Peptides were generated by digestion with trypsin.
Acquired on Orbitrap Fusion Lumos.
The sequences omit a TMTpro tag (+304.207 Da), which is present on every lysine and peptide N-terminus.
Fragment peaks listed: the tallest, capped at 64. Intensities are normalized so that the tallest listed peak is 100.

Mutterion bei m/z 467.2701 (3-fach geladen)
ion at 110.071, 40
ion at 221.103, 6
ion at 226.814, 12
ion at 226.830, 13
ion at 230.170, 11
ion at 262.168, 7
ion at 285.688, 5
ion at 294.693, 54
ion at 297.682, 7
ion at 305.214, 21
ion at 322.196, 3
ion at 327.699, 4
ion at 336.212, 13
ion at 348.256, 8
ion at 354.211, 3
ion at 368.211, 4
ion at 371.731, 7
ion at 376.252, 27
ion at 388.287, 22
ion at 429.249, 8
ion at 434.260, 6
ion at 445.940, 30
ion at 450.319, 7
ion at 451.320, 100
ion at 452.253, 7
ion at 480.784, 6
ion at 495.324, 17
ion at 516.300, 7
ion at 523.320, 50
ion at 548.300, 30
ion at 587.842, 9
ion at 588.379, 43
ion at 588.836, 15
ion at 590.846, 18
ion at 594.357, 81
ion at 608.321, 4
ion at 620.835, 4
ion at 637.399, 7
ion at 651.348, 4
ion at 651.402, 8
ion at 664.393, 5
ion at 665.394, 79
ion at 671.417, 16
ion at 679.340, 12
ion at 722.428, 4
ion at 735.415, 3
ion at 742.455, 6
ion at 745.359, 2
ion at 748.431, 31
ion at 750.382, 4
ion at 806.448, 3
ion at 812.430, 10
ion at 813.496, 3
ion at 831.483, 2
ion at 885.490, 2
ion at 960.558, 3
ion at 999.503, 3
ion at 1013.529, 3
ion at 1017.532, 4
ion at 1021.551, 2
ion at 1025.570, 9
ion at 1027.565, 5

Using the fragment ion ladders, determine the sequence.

Precursor at m/z 467.2701 and 3+, hence neutral mass 1398.788 Da.

y series, reading in from the C-terminus, initial value water plus a proton (19.018):
y1 451.320: +432.302 = K(+304.21)
y2 588.379: +137.059 = H
y3 735.415: +147.036 = M(+15.99)
y4 806.448: +71.033 = A
Difference between MH+ and the last y ion: 593.35 = a gap of unknown composition

The b ladder begins at 1.007 (a proton) and is read from the N-terminus:
b1 376.252: +375.245 = A with the terminal +304.21
b2 523.320: +147.068 = F
b3 594.357: +71.037 = A
b4 665.394: +71.037 = A
b5 812.430: +147.036 = M(+15.99)
What is left from the last b ion to MH+ less water: 569.36 = a gap (could be H + K(+304.21), in either order)

The sequence assigned to this spectrum is AFAAM(ox)HK, and its computed mass is 1398.794 Da.

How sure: 0.99
Annotation:
* 110.071 = immonium H
* 294.693 = y2²⁺
* 305.214 = whole tag
* 336.212 = y3-CH4SO²⁺
* 348.256 = a1
* 368.211 = y3²⁺
* 376.252 = b1
* 445.940 = precursor-CH4SO³⁺
* 451.320 = y1
* 495.324 = a2
* 523.320 = b2
* 588.379 = y2
* 594.357 = b3
* 637.399 = a4
* 665.394 = b4
* 671.417 = y3-CH4SO
* 735.415 = y3
* 742.455 = y4-CH4SO
* 748.431 = b5-CH4SO
* 806.448 = y4
* 812.430 = b5
* 885.490 = b6-CH4SO
* 960.558 = y6-CH4SO